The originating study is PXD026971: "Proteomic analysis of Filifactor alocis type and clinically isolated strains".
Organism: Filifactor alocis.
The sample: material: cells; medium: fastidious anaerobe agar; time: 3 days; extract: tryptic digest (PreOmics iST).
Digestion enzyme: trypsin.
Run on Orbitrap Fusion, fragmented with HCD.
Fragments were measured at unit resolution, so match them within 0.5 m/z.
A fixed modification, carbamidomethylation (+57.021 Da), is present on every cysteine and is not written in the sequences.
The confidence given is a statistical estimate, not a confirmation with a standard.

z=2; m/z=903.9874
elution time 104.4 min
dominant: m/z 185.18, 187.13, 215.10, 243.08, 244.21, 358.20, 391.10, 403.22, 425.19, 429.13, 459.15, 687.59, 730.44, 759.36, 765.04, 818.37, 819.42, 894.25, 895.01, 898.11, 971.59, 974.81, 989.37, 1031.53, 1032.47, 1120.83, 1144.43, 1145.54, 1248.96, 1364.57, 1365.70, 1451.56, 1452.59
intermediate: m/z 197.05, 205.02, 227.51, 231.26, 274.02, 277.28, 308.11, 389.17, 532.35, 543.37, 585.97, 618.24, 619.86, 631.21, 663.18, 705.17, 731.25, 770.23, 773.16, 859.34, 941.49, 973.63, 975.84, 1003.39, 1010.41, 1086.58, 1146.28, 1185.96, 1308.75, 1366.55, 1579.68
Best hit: ELLSGYLNVLFEANPK (firm)
Calculated monoisotopic mass: 1805.9564 Da; Intensity explained: 35%; Bonds covered: 10 of 15; Protein match: Uncharacterized protein (HMPREF0389_01271, D6GT33); Location: 307-322; Organism: Filifactor alocis; Order not shown by the fragments: E1-L2, G5-Y6, F11-E12, N14-K16
Labelled peaks: 1031.53 [y9]; 243.08 [b2]; 1451.56 [y13]; 215.10 [a2]; 1032.47 [y9 13C]; 818.37 [y7]; 1365.70 [y12 13C]; 1144.43 [y10]; 1364.57 [y12]; 989.37 [b9]; 358.20 [y3]; 429.13 [y4]; 895.01 [precursor-H2O++]; 459.15 [y8++]; 425.19 [b4-H2O]; 705.17 [y6]; 663.18 [b6]